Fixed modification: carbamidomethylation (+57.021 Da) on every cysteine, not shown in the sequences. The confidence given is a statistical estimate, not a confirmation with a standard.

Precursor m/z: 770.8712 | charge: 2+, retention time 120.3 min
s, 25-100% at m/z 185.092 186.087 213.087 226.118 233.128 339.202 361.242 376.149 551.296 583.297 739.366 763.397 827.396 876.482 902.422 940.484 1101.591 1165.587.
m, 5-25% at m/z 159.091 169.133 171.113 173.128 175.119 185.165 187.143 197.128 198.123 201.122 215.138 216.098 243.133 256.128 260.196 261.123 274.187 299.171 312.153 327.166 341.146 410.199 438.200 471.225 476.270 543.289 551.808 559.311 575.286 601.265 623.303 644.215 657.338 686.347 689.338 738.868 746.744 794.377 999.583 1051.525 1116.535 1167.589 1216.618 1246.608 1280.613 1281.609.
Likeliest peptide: YPDPQLGFM(+15.99)DTIK (0.99)
Mods: oxidation on M9
Calculated mass: 1539.7279 Da
Precursor error: -0.1 ppm
Bonds covered: 9 of 12
Precursor neutral mass: 1539.728 Da
Peak labels:
260.196	y2
361.242	y3
476.270	y4
623.303	y5
827.396	y7
940.484	y8
1165.587	y10
583.297	y10^2
1280.613	y11
689.338	y12^2
261.123	b2
376.149	b3
601.265	b5
559.311	y5-CH4SO
763.397	y7-CH4SO
876.482	y8-CH4SO
1101.591	y10-CH4SO
551.296	y10-CH4SO^2
1216.618	y11-CH4SO
657.338	y12-CH4SO^2
233.128	a2
738.868	precursor-CH4SO^2
299.171	int(QLG)
339.202	int(PQL)
341.146	int(DPQ)
438.200	int(PDPQ)
543.289	int(PQLGF)

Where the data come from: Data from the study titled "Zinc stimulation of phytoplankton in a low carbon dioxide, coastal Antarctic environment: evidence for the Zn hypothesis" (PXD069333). Digestion enzyme: trypsin. The peptides were measured on Orbitrap Fusion.